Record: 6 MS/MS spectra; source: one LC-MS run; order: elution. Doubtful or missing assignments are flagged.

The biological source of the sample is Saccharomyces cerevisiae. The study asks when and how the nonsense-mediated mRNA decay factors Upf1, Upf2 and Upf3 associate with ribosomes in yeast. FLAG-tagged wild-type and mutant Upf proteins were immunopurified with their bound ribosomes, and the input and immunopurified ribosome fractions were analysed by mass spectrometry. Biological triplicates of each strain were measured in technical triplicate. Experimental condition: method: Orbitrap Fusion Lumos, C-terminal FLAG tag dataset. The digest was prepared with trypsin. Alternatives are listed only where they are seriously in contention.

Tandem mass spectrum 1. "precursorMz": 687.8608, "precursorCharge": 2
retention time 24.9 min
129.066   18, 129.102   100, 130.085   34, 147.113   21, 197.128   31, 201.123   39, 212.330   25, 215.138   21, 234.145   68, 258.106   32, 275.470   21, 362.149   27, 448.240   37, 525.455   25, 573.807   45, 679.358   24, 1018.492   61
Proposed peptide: DIKDENVIVDSK (0.90)
Explained intensity: 55%
Order not fixed by the main ion series: D1-I2, K3-I8, V9-D10
Assigned peaks:
* 129.102 = y_1-18
* 130.085 = y_1-17
* 147.113 = y_1
* 201.123 = a_2
* 234.145 = y_2
* 448.240 = y_4
* 573.807 = y_10^2+

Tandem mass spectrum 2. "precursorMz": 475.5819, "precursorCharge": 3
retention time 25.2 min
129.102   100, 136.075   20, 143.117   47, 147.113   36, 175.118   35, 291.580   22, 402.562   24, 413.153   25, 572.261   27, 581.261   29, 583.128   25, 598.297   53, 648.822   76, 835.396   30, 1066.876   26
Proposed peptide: KTETLMENFRR (0.90)
Explained intensity: 34%
Order not fixed by the main ion series: E3-R10
Assigned peaks:
* 175.118 = y_1
* 598.297 = y_9^2+
* 648.822 = y_10^2+
* 835.396 = y_6-17

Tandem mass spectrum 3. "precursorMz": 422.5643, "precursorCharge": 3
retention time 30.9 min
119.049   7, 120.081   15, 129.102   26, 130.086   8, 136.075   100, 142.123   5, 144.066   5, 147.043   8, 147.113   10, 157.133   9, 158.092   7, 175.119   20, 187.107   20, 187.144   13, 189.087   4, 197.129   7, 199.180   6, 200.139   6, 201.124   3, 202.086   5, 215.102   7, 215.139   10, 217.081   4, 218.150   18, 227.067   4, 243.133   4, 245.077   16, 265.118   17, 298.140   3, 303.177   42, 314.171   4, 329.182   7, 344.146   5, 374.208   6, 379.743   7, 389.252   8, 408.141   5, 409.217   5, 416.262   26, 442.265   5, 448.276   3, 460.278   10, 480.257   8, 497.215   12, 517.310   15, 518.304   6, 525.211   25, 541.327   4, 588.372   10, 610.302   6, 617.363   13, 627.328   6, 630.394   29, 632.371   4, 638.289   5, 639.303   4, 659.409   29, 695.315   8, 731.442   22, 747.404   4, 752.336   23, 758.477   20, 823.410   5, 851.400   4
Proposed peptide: YEDVVAKLEAK isolated at M+1 (0.90)
Explained intensity: 38%
Order not fixed by the main ion series: Y1-D3, L8-E9
Assigned peaks:
* 129.102 = y_1-18
* 130.086 = y_1-17
* 136.075 = immonium Y
* 147.113 = y_1
* 200.139 = y_2-18
* 201.124 = y_2-17
* 218.150 = y_2
* 265.118 = a_2
* 314.171 = int(DVV)
* 329.182 = y_3-18
* 344.146 = int(EDV)
* 379.743 = y_7^2+
* 408.141 = b_3
* 442.265 = y_4-18
* 460.278 = y_4
* 588.372 = y_5
* 659.409 = y_6
* 758.477 = y_7

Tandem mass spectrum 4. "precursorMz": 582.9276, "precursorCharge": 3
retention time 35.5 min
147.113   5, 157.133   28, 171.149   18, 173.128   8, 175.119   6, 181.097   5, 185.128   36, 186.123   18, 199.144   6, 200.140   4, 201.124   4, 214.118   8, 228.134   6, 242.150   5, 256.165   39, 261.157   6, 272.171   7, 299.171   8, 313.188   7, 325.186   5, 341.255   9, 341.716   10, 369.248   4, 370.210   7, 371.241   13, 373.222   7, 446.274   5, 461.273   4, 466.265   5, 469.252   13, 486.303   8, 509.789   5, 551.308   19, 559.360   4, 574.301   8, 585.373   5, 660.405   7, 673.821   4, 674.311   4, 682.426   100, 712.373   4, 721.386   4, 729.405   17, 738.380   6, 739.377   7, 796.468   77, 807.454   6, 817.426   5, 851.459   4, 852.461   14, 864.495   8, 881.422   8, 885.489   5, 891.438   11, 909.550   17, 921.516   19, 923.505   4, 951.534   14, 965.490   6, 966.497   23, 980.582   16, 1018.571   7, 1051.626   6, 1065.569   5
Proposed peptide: APSIYTEASFENM(ox)DR (0.25) / SDSHEDQSKSNSNRR (0.15) / other (0.60)
Different peptides fit this precursor.
Assigned peaks for the first candidate:
* 175.119 = y_1
* 228.134 = a_3
Another precursor seems to contribute: LAAINPVLTPR, charge 2, m/z 582.86; its peaks: b_2 185.128, b_3 256.165, y_2 272.171, b_4 369.248, y_3 373.222, y_4 486.303, y_5 585.373, y_6 682.426, y_7 796.468, y_8 909.550, y_10 1051.626

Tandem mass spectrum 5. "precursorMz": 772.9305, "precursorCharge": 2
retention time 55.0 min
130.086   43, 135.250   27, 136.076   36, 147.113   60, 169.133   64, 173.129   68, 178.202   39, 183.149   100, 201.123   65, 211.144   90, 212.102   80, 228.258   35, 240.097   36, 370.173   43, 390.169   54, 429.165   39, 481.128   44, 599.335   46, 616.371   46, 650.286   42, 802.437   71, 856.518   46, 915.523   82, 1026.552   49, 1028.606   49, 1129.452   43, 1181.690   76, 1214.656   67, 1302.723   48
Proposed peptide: FPSNALLWVEQIK (0.90)
Explained intensity: 27%
Order not fixed by the main ion series: F1-A5, V9-I12
Assigned peaks:
* 130.086 = y_1-17
* 147.113 = y_1
* 429.165 = b_4-17
* 599.335 = y_5-17
* 616.371 = y_5
* 802.437 = y_6
* 915.523 = y_7
* 1028.606 = y_8

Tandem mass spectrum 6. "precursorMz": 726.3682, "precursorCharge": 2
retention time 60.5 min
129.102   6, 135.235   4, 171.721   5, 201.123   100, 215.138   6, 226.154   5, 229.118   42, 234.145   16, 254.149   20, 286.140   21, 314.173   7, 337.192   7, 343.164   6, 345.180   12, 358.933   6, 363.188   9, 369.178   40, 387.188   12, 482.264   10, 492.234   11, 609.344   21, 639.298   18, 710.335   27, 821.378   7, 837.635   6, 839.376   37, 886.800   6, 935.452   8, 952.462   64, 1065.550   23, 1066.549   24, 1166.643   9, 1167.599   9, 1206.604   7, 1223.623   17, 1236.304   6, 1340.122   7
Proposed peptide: unknown